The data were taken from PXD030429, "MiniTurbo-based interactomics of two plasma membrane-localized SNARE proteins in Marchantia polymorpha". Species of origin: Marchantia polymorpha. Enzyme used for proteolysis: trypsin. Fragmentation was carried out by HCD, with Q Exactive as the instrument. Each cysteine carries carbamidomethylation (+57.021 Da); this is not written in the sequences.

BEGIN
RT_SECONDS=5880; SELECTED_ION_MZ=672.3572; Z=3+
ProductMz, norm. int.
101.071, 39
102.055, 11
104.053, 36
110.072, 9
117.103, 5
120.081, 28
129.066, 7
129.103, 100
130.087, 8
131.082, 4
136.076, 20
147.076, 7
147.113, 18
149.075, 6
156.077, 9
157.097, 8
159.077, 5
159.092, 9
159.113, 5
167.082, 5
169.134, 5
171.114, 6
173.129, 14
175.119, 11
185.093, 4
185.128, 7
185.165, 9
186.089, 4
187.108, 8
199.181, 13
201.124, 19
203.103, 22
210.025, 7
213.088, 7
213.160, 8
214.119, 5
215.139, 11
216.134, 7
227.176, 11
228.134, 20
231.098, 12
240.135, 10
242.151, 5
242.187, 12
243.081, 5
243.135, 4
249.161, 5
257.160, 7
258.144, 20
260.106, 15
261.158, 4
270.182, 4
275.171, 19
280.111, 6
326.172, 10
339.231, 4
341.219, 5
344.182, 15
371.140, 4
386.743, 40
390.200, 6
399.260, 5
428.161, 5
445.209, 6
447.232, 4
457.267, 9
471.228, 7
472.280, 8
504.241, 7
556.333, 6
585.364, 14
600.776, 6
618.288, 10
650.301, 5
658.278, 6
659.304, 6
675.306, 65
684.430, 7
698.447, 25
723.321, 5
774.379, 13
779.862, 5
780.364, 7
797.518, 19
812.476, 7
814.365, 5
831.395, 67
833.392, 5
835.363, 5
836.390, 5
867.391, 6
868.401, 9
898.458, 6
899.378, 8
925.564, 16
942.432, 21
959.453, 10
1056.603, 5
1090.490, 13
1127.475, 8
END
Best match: IKTELLVQMQGVGNNDQK (99%)
Elemental formula: C85H147N25O29S
Share of listed intensity explained: 55%
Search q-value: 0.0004
Protein: Vesicle-fusing ATPase (AXG93_1847s1450, A0A176VH70)
Organism: Marchantia polymorpha
Precursor neutral mass: 2014.050 Da
Residues the ladder does not order: I1-K2, T3-E4
Marked peaks: 101.071 is immonium Q; 102.055 is immonium E; 104.053 is immonium M; 129.103 is y1-H2O; 130.087 is y1-NH3; 147.113 is y1; 214.119 is int. GVG; 242.187 is b2; 257.160 is y2-H2O; 258.144 is y2-NH3; 275.171 is y2; 326.172 is int. TEL-H2O; 341.219 is b6-NH3^2; 344.182 is int. TEL; 390.200 is y3; 399.260 is b7^2; 457.267 is int. TELL; 471.228 is y9-H2O^2; 472.280 is b4; 504.241 is y4; 585.364 is b5; 600.776 is y11-H2O^2; 618.288 is y5; 650.301 is y12-H2O^2; 658.278 is y6-NH3; 659.304 is y12^2; 675.306 is y6; 698.447 is b6; 774.379 is y7; 797.518 is b7; 814.365 is y8-NH3; 831.395 is y8; 925.564 is b8; 942.432 is y9-NH3; 959.453 is y9; 1056.603 is b9; 1090.490 is y10